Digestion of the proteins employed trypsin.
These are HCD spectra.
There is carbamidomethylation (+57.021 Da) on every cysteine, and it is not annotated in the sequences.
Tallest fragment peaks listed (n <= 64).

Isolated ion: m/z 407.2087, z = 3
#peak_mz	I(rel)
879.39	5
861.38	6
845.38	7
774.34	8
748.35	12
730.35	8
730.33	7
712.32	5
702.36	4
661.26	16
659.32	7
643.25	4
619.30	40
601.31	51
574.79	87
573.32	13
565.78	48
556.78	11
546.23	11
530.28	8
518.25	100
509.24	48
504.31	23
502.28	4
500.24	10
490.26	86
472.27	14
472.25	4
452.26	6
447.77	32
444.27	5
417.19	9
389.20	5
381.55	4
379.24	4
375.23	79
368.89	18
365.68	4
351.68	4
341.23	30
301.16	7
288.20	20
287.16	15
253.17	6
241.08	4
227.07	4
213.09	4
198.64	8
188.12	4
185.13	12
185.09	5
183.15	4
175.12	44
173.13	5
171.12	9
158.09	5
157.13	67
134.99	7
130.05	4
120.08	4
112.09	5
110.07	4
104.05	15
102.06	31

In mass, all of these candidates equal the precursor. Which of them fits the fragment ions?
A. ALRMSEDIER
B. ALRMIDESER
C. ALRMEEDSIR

Option C. Matched b and y ions per candidate: 9 for A, 9 for B and 19 for C.

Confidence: very strong
Peak assignments: 102.06 imm E, 104.05 imm M, 112.09 imm R-NH3, 157.13 a2, 158.09 y1-NH3, 171.12 b3^2, 175.12 y1, 185.13 b2, 188.12 y3^2, 288.20 y2, 301.16 b5^2, 341.23 b3, 365.68 b6^2, 375.23 y3, 417.19 int. RME, 444.27 a4, 472.25 y4-H2O, 472.27 b4, 490.26 y4, 509.24 y8-H2O^2, 518.25 y8^2, 530.28 int. LRME, 546.23 int. RMEE, 565.78 y9-H2O^2, 573.32 a5, 574.79 y9^2, 601.31 b5, 619.30 y5, 702.36 a6, 730.33 y6-H2O, 730.35 b6, 748.35 y6, 845.38 b7, 861.38 y7-H2O, 879.39 y7